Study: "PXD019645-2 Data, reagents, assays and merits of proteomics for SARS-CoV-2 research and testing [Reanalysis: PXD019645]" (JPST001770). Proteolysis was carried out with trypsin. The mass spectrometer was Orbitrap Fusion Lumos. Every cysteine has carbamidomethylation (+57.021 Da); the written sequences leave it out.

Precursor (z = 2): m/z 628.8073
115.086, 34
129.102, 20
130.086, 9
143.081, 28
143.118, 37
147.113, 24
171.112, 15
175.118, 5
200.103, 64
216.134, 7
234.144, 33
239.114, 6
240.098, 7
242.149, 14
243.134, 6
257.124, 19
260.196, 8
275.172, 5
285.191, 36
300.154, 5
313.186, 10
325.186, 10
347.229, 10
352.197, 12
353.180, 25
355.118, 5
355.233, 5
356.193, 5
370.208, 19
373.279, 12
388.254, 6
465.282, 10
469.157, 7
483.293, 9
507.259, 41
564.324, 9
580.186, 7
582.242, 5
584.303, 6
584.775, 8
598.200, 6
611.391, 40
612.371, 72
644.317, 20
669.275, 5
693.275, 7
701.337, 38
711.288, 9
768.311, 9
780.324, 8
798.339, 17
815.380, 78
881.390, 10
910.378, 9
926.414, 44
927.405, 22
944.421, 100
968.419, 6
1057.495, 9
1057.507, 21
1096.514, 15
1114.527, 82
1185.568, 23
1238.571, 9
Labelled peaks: y1 = 147.113, y2 = 234.144, y3 = 347.229, y4 = 507.259, y5 = 644.317, y6 = 701.337, y7 = 815.380, y8 = 944.421, y9 = 1057.507, y10 = 1114.527, y11 = 1185.568, b2 = 143.081, b3 = 200.103, b4 = 313.186, b9 = 910.378, y1-H2O = 129.102, y1-NH3 = 130.086, y2-H2O = 216.134, y8-H2O = 926.414, y8-NH3 = 927.405, y10-H2O = 1096.514, y11-NH3^2 = 584.775, a2 = 115.086, a4 = 285.191, int. GL-CO = 143.118, int. GL = 171.112, int. AGL = 242.149, int. LE = 243.134, int. GLE = 300.154, int. GHC = 355.118, int. NGHC = 469.157
First choice: AAGLENGHCLSK
Confidence: 99%
Runners-up: none close
Mods: only the fixed ones
Formula: C51H85N17O18S
Theoretical neutral mass: 1255.5979 Da
Explained intensity: 69%
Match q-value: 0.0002
Order not shown by the fragments: none